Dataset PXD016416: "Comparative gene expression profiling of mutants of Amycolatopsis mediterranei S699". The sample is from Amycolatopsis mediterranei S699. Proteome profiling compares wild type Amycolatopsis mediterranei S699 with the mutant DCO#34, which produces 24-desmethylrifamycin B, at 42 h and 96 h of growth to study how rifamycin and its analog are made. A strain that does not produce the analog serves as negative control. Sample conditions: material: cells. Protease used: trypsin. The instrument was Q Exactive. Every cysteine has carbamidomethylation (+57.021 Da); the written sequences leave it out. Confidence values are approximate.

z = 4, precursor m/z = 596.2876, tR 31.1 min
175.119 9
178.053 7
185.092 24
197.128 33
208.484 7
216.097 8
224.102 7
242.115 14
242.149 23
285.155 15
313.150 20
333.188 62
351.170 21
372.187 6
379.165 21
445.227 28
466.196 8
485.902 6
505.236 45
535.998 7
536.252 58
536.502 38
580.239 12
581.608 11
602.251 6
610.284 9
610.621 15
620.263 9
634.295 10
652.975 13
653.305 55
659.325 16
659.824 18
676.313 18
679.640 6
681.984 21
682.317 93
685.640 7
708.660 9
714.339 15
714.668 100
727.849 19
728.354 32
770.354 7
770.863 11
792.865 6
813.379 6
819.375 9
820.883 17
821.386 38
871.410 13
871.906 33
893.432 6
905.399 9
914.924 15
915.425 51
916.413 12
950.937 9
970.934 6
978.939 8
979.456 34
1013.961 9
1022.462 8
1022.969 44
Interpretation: AAVPSGASTGEHEAVELRDGDTGR
Conf.: 0.99
Other possibilities: n/a
Modified residues: none
Species: Amycolatopsis mediterranei
Observed mass: 2381.121 Da
Residues the ladder does not order: A1-V3, G6-A7, G10-E11, E13-E16, L17-R18, G20-D21, T22-G23
Peak assignments: 175.119: y1, 216.097: y4-NH3 2+, 224.102: PSG-H2O internal, 242.115: PSG internal, 242.149: b3, 313.150: PSGA internal, 333.188: y3, 445.227: y8 2+, 505.236: y5, 535.998: y21 4+, 602.251: y6-H2O, 610.284: y17 3+, 610.621: y17 3+ 13C, 620.263: y6, 652.975: y19 3+, 659.325: y12 2+, 659.824: y12 2+ 13C, 681.984: y20 3+, 714.339: y21 3+, 727.849: y13 2+, 728.354: y13 2+ 13C, 820.883: y15 2+, 871.410: y16 2+, 914.924: y17 2+, 978.939: y19 2+, 1013.961: y20-NH3 2+, 1022.462: y20 2+